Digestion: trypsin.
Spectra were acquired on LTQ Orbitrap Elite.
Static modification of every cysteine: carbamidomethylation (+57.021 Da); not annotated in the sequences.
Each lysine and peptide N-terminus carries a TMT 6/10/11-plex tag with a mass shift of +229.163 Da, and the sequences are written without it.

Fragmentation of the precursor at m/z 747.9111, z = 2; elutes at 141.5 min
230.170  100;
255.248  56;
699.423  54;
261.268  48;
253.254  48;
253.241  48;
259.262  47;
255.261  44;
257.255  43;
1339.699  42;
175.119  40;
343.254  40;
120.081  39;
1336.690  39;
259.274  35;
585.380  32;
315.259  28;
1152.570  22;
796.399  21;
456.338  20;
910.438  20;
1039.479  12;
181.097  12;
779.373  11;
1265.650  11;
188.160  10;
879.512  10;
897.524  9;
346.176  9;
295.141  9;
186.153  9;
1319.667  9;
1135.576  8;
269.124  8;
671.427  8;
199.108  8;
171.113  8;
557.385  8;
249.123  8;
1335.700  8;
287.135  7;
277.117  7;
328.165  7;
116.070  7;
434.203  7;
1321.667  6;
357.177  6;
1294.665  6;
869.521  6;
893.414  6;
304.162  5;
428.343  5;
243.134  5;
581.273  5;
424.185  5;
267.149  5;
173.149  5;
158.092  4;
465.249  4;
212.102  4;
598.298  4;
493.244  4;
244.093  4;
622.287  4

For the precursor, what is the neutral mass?
1493.808 Da; that is (m/z − 1.00728) times 2.

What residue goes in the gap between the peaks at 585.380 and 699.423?
The observed gap, 114.043, agrees with the residue mass of asparagine (N), 114.043.

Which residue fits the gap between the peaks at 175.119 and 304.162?
Delta = 129.043; match: glutamate (E) (residue mass 129.043).

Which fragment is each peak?
175.119 = y1 +R | 304.162 = y2 +E | 598.298 = y4 +FF | 796.399 = y6 +PT | 910.438 = y7 +N | 1039.479 = y8 +E | 1152.570 = y9 +L | 343.254 = b1 +L | 456.338 = b2 +L | 585.380 = b3 +E | 699.423 = b4 +N | 897.524 = b6 +PT | 158.092 = y1-NH3 | 287.135 = y2-NH3 | 434.203 = y3-NH3 | 581.273 = y4-NH3 | 779.373 = y6-NH3 | 893.414 = y7-NH3 | 879.512 = b6-H2O | 315.259 = a1 | 428.343 = a2 | 557.385 = a3 | 671.427 = a4 | 328.165 = PTF-H2O internal | 346.176 = PTF internal | 357.177 = LEN internal | 424.185 = FFE internal | 493.244 = PTFF internal | 622.287 = PTFFE internal | 120.081 = F immonium | 230.170 = whole tag

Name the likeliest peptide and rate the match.
#1 LLENPTFFER [99%]

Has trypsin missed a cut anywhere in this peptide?
There are none.

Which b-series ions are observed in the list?
b1, b2, b3, b4 and b6.